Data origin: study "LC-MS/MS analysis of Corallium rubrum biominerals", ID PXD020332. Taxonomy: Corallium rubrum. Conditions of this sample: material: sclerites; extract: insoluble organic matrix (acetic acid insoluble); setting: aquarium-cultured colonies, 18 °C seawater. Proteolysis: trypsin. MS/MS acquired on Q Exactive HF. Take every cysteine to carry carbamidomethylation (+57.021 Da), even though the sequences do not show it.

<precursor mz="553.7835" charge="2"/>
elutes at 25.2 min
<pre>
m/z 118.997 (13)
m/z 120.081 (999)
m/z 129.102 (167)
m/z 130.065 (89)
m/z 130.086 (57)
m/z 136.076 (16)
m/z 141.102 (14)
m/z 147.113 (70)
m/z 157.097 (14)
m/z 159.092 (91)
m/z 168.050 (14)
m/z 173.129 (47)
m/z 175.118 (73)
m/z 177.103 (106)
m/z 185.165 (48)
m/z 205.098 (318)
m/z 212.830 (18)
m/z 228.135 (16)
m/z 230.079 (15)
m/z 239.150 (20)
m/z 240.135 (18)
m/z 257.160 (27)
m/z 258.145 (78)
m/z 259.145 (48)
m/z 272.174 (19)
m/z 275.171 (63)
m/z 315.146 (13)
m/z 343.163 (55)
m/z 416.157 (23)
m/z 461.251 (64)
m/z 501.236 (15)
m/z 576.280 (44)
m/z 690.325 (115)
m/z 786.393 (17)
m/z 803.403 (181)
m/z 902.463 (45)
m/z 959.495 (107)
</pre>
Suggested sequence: FGVLNDWQK
Probability correct: 99%
Modifications: none
Formula: C52H75N13O14
Theoretical neutral mass: 1105.5556 Da
Error: -2.9 ppm
Matched intensity: 84%
Cleavages seen: 8 of 8
Neutral mass: 1105.552 Da
Ions assigned:
<pre>
m/z 118.997 (13) (unassigned)
m/z 120.081 (999) (F immonium)
m/z 129.102 (167) (y1-H2O)
m/z 130.065 (89) (unassigned)
m/z 130.086 (57) (y1-NH3)
m/z 136.076 (16) (unassigned)
m/z 141.102 (14) (unassigned)
m/z 147.113 (70) (y1)
m/z 157.097 (14) (int GV)
m/z 159.092 (91) (W immonium)
m/z 168.050 (14) (unassigned)
m/z 173.129 (47) (unassigned)
m/z 175.118 (73) (unassigned)
m/z 177.103 (106) (a2)
m/z 185.165 (48) (unassigned)
m/z 205.098 (318) (b2)
m/z 212.830 (18) (unassigned)
m/z 228.135 (16) (int LN)
m/z 230.079 (15) (int ND)
m/z 239.150 (20) (unassigned)
m/z 240.135 (18) (unassigned)
m/z 257.160 (27) (y2-H2O)
m/z 258.145 (78) (y2-NH3)
m/z 259.145 (48) (unassigned)
m/z 272.174 (19) (unassigned)
m/z 275.171 (63) (y2)
m/z 315.146 (13) (int WQ)
m/z 343.163 (55) (int LND)
m/z 416.157 (23) (int NDW)
m/z 461.251 (64) (y3)
m/z 501.236 (15) (unassigned)
m/z 576.280 (44) (y4)
m/z 690.325 (115) (y5)
m/z 786.393 (17) (unassigned)
m/z 803.403 (181) (y6)
m/z 902.463 (45) (unassigned)
m/z 959.495 (107) (y8)
</pre>